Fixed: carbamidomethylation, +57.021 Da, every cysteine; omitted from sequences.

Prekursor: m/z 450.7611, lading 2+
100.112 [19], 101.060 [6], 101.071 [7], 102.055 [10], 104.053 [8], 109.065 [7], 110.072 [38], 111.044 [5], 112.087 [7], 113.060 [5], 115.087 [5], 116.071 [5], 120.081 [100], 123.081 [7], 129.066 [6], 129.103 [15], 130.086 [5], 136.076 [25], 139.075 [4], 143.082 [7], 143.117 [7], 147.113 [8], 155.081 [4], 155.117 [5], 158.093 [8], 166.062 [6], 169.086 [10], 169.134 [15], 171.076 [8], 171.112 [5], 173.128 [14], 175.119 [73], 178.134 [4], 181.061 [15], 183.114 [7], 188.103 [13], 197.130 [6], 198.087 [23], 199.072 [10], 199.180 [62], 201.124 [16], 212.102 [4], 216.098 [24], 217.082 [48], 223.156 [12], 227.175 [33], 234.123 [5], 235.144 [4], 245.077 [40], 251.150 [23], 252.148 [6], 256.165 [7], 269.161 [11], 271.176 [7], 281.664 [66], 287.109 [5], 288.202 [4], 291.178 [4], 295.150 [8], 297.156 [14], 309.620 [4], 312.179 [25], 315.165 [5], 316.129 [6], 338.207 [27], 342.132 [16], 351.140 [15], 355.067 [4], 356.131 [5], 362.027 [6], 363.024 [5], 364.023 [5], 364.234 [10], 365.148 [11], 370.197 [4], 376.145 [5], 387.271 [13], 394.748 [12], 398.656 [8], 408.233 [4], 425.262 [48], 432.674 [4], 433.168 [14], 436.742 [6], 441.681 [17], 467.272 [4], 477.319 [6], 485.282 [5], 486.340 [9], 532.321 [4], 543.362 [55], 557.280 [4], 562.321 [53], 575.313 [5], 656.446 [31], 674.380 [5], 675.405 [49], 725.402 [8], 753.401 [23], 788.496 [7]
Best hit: DELGVVLR
How sure: 0.99
Modifications: none | Formula: C39H69N11O13 | Calculated mass: 899.5076 Da | Matched intensity: 20% | Backbone bonds with an ion: 6 of 7 | Order not shown by the fragments: D1-E2
Ion assignments:
y1 175.119
y2 288.202
y3 387.271
y4 486.340
y5 543.362
y6 656.446
b2 245.077
y1-NH3 158.093
y2-NH3 271.176
a2 217.082
imm(E) 102.055
imm(R-NH3) 112.087

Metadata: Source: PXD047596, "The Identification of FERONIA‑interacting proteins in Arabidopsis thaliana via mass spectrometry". Sample from Arabidopsis thaliana. Proteins were proteolysed with trypsin. Instrument: Q Exactive HF-X; fragmentation: HCD.